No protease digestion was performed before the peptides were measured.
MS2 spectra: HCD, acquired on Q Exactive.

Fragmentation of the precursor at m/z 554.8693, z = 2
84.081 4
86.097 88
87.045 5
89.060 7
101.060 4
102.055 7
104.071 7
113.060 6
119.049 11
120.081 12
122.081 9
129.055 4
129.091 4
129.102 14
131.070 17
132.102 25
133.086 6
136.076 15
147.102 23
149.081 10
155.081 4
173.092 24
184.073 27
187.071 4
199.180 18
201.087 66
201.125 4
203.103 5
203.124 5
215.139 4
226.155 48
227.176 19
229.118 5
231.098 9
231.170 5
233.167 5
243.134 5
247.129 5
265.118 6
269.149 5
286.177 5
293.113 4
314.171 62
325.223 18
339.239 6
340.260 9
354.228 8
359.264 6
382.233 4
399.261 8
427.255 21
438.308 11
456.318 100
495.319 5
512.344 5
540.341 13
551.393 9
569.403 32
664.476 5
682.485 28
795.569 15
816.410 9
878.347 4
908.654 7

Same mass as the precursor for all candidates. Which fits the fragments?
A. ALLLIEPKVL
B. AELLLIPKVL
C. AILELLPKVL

Candidate B.

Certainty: 99%
Assignments:
- immonium K-NH3, 84.081
- immonium L/I, 86.097
- immonium E, 102.055
- y(1), 132.102
- a(2), 173.092
- internal LL-CO, 199.180
- b(2), 201.087
- internal EL-CO, 215.139
- internal PK, 226.155
- internal LL, 227.176
- y(2), 231.170
- internal EL, 243.134
- a(3), 286.177
- b(3), 314.171
- internal PKV, 325.223
- internal IPK, 339.239
- internal LLL, 340.260
- y(3), 359.264
- a(4), 399.261
- b(4), 427.255
- y(4)-H2O, 438.308
- y(4), 456.318
- a(5), 512.344
- b(5), 540.341
- y(5), 569.403
- y(6), 682.485
- y(7), 795.569
- y(8), 908.654